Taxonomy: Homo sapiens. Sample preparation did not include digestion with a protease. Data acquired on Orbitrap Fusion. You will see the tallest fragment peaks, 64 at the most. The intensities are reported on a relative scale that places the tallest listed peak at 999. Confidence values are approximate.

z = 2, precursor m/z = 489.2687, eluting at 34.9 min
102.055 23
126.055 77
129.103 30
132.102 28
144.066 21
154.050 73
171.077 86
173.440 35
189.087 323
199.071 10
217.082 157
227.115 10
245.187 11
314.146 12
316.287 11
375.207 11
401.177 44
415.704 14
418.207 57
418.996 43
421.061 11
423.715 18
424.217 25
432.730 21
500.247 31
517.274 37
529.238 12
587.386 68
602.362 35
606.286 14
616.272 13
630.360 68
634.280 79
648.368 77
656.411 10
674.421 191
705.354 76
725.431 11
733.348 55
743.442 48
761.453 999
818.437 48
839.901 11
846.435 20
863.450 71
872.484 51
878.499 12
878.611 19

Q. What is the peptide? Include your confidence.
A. SESSSRVLL
Match confidence: secure, 99%

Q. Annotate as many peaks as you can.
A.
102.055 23 E immonium
126.055 77 none
129.103 30 none
132.102 28 y1
144.066 21 none
154.050 73 none
171.077 86 none
173.440 35 none
189.087 323 a2
199.071 10 b2-H2O
217.082 157 b2
227.115 10 none
245.187 11 y2
314.146 12 none
316.287 11 none
375.207 11 none
401.177 44 none
415.704 14 none
418.207 57 SSSR internal
418.996 43 none
421.061 11 none
423.715 18 none
424.217 25 none
432.730 21 none
500.247 31 none
517.274 37 none
529.238 12 none
587.386 68 y5
602.362 35 none
606.286 14 a6
616.272 13 b6-H2O
630.360 68 none
634.280 79 b6
648.368 77 none
656.411 10 y6-H2O
674.421 191 y6
705.354 76 a7
725.431 11 none
733.348 55 b7
743.442 48 y7-H2O
761.453 999 y7
818.437 48 a8
839.901 11 none
846.435 20 b8
863.450 71 none
872.484 51 y8-H2O
878.499 12 none
878.611 19 none

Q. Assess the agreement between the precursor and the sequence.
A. With a calculated m/z of 489.2667, the error comes to +4.0 ppm.

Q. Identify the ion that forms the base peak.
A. The peak at m/z 761.453 is assigned to y7, which represents the last 7 residues (SSSRVLL), charge 1+.

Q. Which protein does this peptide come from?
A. Lysyl oxidase homolog 1 (LOXL1, Q08397), residues 69 to 77.